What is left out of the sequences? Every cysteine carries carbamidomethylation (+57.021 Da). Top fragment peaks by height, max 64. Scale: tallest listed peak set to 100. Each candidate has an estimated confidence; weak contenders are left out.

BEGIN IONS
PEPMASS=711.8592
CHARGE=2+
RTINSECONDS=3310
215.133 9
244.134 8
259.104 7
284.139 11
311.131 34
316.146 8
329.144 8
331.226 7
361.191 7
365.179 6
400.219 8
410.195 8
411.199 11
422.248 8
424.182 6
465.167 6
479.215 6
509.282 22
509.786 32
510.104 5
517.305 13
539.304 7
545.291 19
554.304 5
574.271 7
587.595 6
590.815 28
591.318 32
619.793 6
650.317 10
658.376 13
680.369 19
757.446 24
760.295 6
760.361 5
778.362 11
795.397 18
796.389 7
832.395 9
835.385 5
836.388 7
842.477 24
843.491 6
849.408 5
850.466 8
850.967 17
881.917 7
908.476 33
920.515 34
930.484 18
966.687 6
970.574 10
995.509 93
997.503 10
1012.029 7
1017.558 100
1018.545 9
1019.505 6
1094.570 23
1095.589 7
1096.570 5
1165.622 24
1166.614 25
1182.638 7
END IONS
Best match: EQAVSLDYWLAK
Posterior probability: 0.99
Alternatives: none found
Modified residues: none | Chemical formula: C66H99N15O20 | Calculated monoisotopic mass: 1421.7191 Da | Mass error: -10.7 ppm | Intensity explained: 31% | Backbone bonds with an ion: 8 of 11 | Precursor neutral mass: 1421.704 Da | Order not shown by the fragments: E1-Q2, L10-K12
Peak annotations:
- y(3), 331.23
- y(4), 517.31
- y(5), 680.37
- y(6), 795.40
- y(7), 908.48
- y(8), 995.51
- y(9), 1094.57
- y(10), 1165.62
- b(3), 329.14
- y(6)-NH3, 778.36
- b(3)-H2O, 311.13
- b(4)-H2O, 410.20
- int. SLD, 316.15

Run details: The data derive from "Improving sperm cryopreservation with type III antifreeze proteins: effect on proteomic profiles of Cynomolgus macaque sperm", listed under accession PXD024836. Enzymatic digestion was performed using trypsin. These spectra were measured on timsTOF Pro.